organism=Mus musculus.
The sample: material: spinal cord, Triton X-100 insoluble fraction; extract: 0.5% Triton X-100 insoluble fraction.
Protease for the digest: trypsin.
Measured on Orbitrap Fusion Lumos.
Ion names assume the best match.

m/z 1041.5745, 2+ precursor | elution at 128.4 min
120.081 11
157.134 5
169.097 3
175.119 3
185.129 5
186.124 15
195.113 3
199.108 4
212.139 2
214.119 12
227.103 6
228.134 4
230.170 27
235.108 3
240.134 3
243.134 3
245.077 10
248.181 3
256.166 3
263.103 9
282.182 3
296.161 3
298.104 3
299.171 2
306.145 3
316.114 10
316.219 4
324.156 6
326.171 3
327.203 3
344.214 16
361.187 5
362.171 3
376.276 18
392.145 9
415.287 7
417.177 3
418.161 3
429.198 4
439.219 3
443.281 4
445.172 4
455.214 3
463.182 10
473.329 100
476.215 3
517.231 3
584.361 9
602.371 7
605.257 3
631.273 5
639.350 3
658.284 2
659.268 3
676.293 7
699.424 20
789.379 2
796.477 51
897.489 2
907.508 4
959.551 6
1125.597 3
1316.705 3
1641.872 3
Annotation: y1 at 376.276 | y2 at 473.329 | y3 at 602.371 | y4 at 699.424 | y5 at 796.477 | b2 at 214.119 | b3 at 361.187 | b4 at 476.215 | b5 at 605.257 | b6 at 676.293 | b7 at 789.379 | y3-H2O at 584.361 | y6-H2O at 907.508 | b6-H2O at 658.284 | b6-NH3 at 659.268 | a2 at 186.124 | int AI-CO at 157.134 | int AI at 185.129 | int PP at 195.113 | int EP-CO at 199.108 | int EP at 227.103 | int FD-CO at 235.108 | int LE at 243.134 | int DE at 245.077 | int LAA at 256.166 | int FD at 263.103 | int DEA-H2O at 298.104 | int EPP-H2O at 306.145 | int DEA at 316.114 | int EPP at 324.156 | int VFD at 362.171 | int FDE at 392.145 | int DEAI at 429.198 | int FDEA at 463.182 | imm F at 120.081 | whole tag at 230.170
Top hit: NVFDEAILAALEPPEPK(tmt) (high)
Modifications: a TMT 6/10/11-plex tag on K17 | Elemental formula: C93[13C]4H153N20[15N]O29 | Protein's organism: Mus musculus | Neutral mass: 2081.134 Da | Order taken from the database: N1-V2, L8-E12